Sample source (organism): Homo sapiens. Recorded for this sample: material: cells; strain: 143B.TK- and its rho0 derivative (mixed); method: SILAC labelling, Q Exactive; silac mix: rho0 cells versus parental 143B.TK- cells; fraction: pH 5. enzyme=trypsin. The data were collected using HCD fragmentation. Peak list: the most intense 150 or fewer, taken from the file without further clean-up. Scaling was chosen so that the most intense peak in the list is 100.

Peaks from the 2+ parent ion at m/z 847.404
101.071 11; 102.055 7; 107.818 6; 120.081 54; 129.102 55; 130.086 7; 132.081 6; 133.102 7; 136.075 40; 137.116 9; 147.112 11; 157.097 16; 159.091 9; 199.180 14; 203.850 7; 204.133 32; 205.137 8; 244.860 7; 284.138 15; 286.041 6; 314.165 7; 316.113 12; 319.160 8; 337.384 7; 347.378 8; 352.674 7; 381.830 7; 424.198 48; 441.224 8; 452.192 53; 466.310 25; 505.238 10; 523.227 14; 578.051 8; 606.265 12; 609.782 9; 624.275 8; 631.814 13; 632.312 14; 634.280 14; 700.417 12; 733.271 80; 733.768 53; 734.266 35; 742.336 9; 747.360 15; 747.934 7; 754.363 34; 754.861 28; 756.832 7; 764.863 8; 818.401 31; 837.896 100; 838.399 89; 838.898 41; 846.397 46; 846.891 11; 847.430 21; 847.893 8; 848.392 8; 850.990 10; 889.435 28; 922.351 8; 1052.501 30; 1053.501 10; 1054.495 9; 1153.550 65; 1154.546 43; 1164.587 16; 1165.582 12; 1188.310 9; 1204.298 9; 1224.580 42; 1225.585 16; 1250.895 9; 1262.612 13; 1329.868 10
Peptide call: QGPWATYAAIEWDGK at M+1
How sure: probable
Alternatives: none close
PTMs: none | Monoisotopic mass: 1691.7944 Da | Organism: Homo sapiens | Precursor neutral mass: 1692.793 Da (M+1 peak) | Stretches of unproven order: Q1-G2, P3-W4
Peak identities: parent-18^2+ 837.90 | parent-18^2+ 13C 838.40 | y_10 1153.55 | y_1-18 129.10 | b_4-17 452.19 | y_10 13C 1154.55 | y_11 1224.58 | parent-18^2+ 13C2 838.90 | imm(Y) 136.08 | y_13^2+ 754.36 | y_2 204.13 | y_7 818.40 | y_9 1052.50 | y_8 889.44 | y_13^2+ 13C 754.86 | y_11 13C 1225.59 | internal-PW 284.14 | y_6 747.36 | y_5 634.28 | b_5-17 523.23 | y_1 147.11 | a_1 101.07 | y_4 505.24 | y_9 13C 1053.50 | imm(W) 159.09 | y_9 13C2 1054.50 | y_3 319.16 | y_2 13C 205.14 | b_6-17 624.28 | imm(E) 102.06 | y_1-17 130.09